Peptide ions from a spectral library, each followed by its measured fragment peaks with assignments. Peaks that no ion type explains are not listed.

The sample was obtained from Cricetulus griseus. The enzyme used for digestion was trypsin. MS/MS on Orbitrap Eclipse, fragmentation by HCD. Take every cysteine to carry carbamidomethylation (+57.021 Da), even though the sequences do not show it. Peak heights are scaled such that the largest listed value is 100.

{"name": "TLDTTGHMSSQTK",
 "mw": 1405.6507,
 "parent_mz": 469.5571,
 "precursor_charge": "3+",
 "ions": {"147.112": [35, "y1"], "187.144": [100, "a2"], "409.693": [12, "y7^2"], "488.729": [15, "y9^2"], "539.252": [11, "y10^2"], "550.279": [15, "y5"], "587.765": [8, "y11-H2O^2"], "588.262": [11, "y11-H2O^2+i"], "596.764": [42, "y11^2"], "653.311": [10, "y12^2"], "681.325": [19, "y6"], "875.399": [8, "y8"]}}
Reliability: 99%

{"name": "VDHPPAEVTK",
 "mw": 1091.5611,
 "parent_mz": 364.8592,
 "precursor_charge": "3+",
 "ions": {"129.102": [100, "y1-H2O"], "130.086": [10, "y1-NH3"], "147.112": [19, "y1"], "230.149": [3, "y2-H2O"], "248.161": [3, "y2"], "347.227": [3, "y3"], "352.161": [3, "b3"], "371.211": [6, "y7^2"], "395.193": [2, "internal PPAE"], "476.270": [3, "y4"], "644.364": [5, "y6"], "741.409": [23, "y7"], "746.343": [3, "b7"]}}
Reliability: 99%

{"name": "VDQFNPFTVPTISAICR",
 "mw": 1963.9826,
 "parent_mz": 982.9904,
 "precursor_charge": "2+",
 "ions": {"175.119": [7, "y1"], "221.129": [3, "internal FT-CO"], "244.092": [7, "internal DQ"], "249.124": [5, "internal FT"], "262.118": [5, "internal FN"], "328.167": [6, "internal PFT-H2O"], "343.159": [21, "b3"], "346.176": [5, "internal PFT"], "490.230": [5, "b4"], "505.206": [4, "internal DQFN"], "586.261": [4, "b5-H2O"], "587.244": [5, "b5-NH3"], "604.277": [9, "b5"], "606.301": [10, "y5"], "681.370": [4, "y12^2"], "831.383": [3, "b7-NH3"], "917.487": [100, "y8"], "974.487": [5, "prec-NH3^2"], "1016.560": [20, "y9"], "1030.511": [4, "b9-H2O"], "1117.590": [18, "y10"], "1264.670": [8, "y11"], "1265.667": [9, "y11+i"], "1343.729": [4, "y12-H2O"], "1361.721": [79, "y12"], "1475.774": [14, "y13"], "1622.854": [4, "y14"]}}
Reliability: 99%

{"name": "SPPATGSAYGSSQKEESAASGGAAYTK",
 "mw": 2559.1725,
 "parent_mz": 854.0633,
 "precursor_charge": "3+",
 "ions": {"185.091": [39, "b2"], "248.160": [6, "y2"], "264.134": [3, "b3-H2O"], "282.145": [8, "b3"], "353.182": [12, "b4"], "411.223": [8, "y3"], "436.213": [4, "b5-H2O"], "454.229": [4, "b5"], "482.255": [5, "y4"], "667.342": [10, "y7"], "685.331": [5, "y14^2"], "754.377": [11, "y8"], "789.359": [4, "b16^2"], "792.700": [8, "y25^3"], "793.034": [13, "y25^3+i"], "825.058": [35, "y26^3"], "825.391": [62, "y26^3+i"], "848.065": [4, "prec-H2O^3"], "848.394": [12, "prec-NH3^3"], "864.906": [6, "y18^2"], "889.401": [3, "b10"], "896.445": [7, "y10"], "946.429": [6, "y19^2"], "1025.462": [5, "y21^2"], "1053.979": [19, "y22^2"], "1104.506": [22, "y23^2"], "1112.519": [12, "y12"], "1140.035": [13, "y24^2"], "1179.548": [13, "y25-H2O^2"], "1188.550": [100, "y25^2"], "1241.571": [8, "y13"], "1369.677": [4, "y14"], "1728.808": [4, "y18"]}}
Reliability: 99%